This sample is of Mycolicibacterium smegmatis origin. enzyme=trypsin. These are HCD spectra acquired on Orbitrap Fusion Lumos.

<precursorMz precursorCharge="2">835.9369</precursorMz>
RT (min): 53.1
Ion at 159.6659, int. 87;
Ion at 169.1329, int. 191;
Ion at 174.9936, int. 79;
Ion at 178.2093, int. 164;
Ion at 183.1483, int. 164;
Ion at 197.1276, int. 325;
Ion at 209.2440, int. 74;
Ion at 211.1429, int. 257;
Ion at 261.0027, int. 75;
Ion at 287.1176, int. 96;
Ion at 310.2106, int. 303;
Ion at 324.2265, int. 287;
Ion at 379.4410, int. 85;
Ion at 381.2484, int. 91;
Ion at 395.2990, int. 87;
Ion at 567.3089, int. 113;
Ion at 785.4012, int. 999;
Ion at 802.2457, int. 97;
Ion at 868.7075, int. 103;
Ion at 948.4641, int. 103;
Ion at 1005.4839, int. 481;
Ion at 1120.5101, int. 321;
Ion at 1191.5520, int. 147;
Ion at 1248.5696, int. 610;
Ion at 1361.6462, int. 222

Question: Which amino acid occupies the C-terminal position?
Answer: The residue is arginine (R).

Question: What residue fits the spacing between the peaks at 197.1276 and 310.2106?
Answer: The difference is 113.0830, which corresponds to leucine or isoleucine (L/I), residue mass 113.0841.

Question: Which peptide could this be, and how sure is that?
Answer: VPLLGADGYPAAWNAR (prob. 0.99)

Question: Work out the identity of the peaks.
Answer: 169.1329 [a2]; 183.1483 [PL-CO internal]; 197.1276 [b2]; 211.1429 [PL internal]; 310.2106 [b3]; 324.2265 [PLL internal]; 381.2484 [PLLG internal]; 567.3089 [PLLGAD internal]; 785.4012 [y7]; 948.4641 [y8]; 1005.4839 [y9]; 1120.5101 [y10]; 1191.5520 [y11]; 1248.5696 [y12]; 1361.6462 [y13]

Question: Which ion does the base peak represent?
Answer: At m/z 785.4012: y7, corresponding to the last 7 residues (PAAWNAR), charge 1+.

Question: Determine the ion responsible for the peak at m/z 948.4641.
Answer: The annotation at m/z 948.4641 is y8, which stands for the last 8 residues (YPAAWNAR), charge 1+.

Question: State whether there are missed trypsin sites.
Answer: It has none.

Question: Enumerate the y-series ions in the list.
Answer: y7, y8, y9, y10, y11, y12 and y13.